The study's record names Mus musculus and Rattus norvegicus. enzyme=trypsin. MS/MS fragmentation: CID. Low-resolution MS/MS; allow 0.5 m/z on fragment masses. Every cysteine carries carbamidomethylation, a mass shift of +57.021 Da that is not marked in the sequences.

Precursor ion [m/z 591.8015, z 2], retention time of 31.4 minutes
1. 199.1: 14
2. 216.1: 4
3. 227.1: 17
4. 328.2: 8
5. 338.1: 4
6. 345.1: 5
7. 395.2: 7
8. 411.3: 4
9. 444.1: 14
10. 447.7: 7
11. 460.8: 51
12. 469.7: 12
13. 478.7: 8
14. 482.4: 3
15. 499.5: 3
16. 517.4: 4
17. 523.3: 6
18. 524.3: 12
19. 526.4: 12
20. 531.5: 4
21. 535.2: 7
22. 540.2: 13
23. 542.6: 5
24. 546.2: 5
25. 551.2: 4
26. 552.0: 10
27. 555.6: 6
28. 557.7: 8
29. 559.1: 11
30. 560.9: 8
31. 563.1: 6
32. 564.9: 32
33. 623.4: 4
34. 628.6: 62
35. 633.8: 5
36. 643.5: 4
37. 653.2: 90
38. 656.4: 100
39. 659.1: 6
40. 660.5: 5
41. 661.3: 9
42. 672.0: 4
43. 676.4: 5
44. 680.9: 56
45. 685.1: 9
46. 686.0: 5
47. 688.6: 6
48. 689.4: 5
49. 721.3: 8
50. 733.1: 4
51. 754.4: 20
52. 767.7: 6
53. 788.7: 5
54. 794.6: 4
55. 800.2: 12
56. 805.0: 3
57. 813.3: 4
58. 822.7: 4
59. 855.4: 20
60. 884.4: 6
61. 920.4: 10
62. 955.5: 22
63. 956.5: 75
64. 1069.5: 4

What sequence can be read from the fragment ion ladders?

Precursor neutral mass is 1181.588 Da (m/z 591.8015, charge state 2+).

y series, C-terminal end first, starting from the mass of water plus a proton (19.018):
y2 338.1: +319.1 = a gap, perhaps R + Y
y3 395.2: +57.1 = G
y4 524.3: +129.1 = E
y5 653.2: +128.9 = E
y6 754.4: +101.2 = T
y7 855.4: +101.0 = T
y8 956.5: +101.1 = T
y9 1069.5: +113.0 = L/I
Remaining mass between the last y ion and MH+: 113.1 = L/I

Reading the b ions from the N-terminus, with a proton (1.007) as the start:
b2 227.1: +226.1 = a gap, perhaps E + P, or L/I + L/I
b3 328.2: +101.1 = T

Result: LLTTTEEG[gap 319.1], incomplete where a mass is shown. Any L could be I.

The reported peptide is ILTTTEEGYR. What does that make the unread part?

319.1 Da is YR, whose residues add up to 319.164.
The whole peptide comes to 1181.593 Da, against 1181.588 measured.

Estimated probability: 99%
Labelled peaks: 199.1 [a2+], 227.1 [b2+], 328.2 [b3+], 338.1 [y2+], 395.2 [y3+], 411.3 [b4-H2O+], 469.7 [y8-H2O++], 478.7 [y8++], 524.3 [y4+], 526.4 [y9-H2O++], 653.2 [y5+], 754.4 [y6+], 855.4 [y7+], 956.5 [y8+], 1069.5 [y9+]